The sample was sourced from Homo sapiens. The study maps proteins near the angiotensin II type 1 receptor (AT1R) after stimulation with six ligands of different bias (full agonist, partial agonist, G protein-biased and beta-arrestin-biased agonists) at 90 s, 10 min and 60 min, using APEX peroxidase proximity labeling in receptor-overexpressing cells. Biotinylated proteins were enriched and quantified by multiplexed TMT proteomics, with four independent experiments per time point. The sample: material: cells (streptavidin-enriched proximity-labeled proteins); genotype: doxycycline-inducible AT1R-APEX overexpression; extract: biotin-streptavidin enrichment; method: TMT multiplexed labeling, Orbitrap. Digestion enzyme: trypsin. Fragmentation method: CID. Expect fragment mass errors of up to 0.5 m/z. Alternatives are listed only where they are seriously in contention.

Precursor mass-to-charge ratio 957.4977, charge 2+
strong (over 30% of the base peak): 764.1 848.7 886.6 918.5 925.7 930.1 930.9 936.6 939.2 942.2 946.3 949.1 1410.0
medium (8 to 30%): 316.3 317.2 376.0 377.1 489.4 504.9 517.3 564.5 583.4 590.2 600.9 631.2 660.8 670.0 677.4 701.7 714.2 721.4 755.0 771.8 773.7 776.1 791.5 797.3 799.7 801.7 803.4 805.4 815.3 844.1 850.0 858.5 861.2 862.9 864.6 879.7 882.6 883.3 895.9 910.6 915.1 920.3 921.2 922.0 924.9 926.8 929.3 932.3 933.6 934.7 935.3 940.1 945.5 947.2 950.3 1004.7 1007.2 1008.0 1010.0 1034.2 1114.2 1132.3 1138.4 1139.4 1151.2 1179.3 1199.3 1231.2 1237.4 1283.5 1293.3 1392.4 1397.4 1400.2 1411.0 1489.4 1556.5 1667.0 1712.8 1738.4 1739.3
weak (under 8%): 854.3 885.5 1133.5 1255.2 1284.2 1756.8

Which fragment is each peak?
677.4 (y4); 764.1 (y12^2+); 799.7 (y13^2+ +A); 317.2 (b1 +[TMT6plex]-S); 517.3 (b3 +AE); 801.7 (b6 +NGI); 1410.0 (b12); 933.6 (y7-NH3); 489.4 (a3); 773.7 (a6); 1411.0 (b12 iso1)

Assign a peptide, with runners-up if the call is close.
[TMT6plex]-SAENGIYSVSGDEK[TMT6plex] (prob. 0.99)

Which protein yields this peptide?
Sodium- and chloride-dependent creatine transporter 1 (SLC6A8, P48029), residues 5 to 18.

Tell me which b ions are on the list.
b1, b3, b6 and b12.

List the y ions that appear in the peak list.
y4, y12 and y13.

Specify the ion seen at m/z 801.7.
m/z 801.7 is labelled b6, which refers to the first 6 residues (SAENGI), charge 1+.